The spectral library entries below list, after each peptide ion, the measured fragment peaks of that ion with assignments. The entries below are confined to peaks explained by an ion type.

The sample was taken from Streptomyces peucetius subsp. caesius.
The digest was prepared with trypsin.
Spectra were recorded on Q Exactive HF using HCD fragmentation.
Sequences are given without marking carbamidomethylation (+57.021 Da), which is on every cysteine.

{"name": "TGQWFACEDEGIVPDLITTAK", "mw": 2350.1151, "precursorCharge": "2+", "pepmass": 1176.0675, "masses": [858.49, 287.13, 420.25, 957.56, 1127.67, 646.41, 326.17, 473.22, 1731.85, 1660.80, 1371.74, 533.33, 620.28, 439.26, 319.20, 1500.78, 1256.72, 691.32, 334.16, 218.15, 213.09, 306.16, 405.11, 405.19, 603.26, 1070.64, 1878.91, 602.27, 290.08, 372.17, 1238.70, 592.29, 851.35, 674.30, 186.09, 761.43, 540.30, 456.19, 315.14, 840.48, 185.09, 269.12, 673.30], "heights": [1000, 375, 375, 348, 226, 195, 184, 163, 162, 135, 133, 123, 121, 104, 103, 90, 90, 88, 87, 87, 86, 82, 64, 61, 60, 54, 54, 50, 50, 45, 45, 45, 44, 43, 43, 40, 39, 39, 38, 38, 34, 34, 34], "assignment": ["y8", "b3", "y4", "y9", "y11", "y6", "internal PDL", "b4", "y16", "y15", "y13", "y5", "b5", "internal PDLI", "y3", "y14", "y12", "b6", "internal WF", "y2", "internal PD", "internal WF-CO", "internal CED", "internal WFA", "b5-NH3", "y10", "y17", "b5-H2O", "internal CE", "internal GQW", "y12-H2O", "a5", "b7", "b6-NH3", "internal GQ", "y7", "internal PDLIT", "b4-NH3", "internal QW", "y8-H2O", "internal PD-CO", "b3-H2O", "b6-H2O"]}
P(correct): 0.99